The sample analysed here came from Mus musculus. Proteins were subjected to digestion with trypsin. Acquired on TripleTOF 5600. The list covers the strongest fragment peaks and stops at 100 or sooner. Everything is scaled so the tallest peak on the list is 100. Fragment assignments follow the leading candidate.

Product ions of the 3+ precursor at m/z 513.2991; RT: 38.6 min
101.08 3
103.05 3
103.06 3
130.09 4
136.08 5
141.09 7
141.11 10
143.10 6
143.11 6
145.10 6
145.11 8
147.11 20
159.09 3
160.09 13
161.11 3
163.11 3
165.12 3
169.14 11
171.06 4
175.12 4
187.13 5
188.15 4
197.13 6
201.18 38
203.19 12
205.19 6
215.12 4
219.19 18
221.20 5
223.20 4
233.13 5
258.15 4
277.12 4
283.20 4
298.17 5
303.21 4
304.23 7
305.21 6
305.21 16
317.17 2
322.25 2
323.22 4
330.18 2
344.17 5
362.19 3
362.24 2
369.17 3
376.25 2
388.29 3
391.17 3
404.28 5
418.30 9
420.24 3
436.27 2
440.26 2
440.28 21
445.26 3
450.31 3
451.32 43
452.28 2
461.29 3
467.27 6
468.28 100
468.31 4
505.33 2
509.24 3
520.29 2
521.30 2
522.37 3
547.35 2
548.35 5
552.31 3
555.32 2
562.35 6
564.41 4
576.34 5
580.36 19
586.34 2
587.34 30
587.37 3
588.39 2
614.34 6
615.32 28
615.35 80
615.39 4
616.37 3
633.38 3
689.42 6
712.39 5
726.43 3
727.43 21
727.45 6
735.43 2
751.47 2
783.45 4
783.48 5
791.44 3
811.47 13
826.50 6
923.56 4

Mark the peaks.
y1 451.32 | y2 580.36 | y3 727.43 | y4 826.50 | y5 923.56 | b1 468.28 | b2 615.35 | b3 712.39 | b4 811.47 | y2-H2O 562.35 | a1 440.28 | a2 587.34 | a4 783.48 | imm. Y 136.08 | cleaved tag 305.21

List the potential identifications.
- [+304.2054]-YFPVFEK[+304.2054] (prob. 0.99)

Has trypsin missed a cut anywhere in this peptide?
It has none.

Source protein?
Glutathione S-transferase A4 (Gsta4, P24472), residues 132 to 138.

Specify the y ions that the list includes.
y1, y2, y3, y4 and y5.

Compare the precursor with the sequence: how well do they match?
-3.1 ppm, based on a calculated m/z of 513.3007.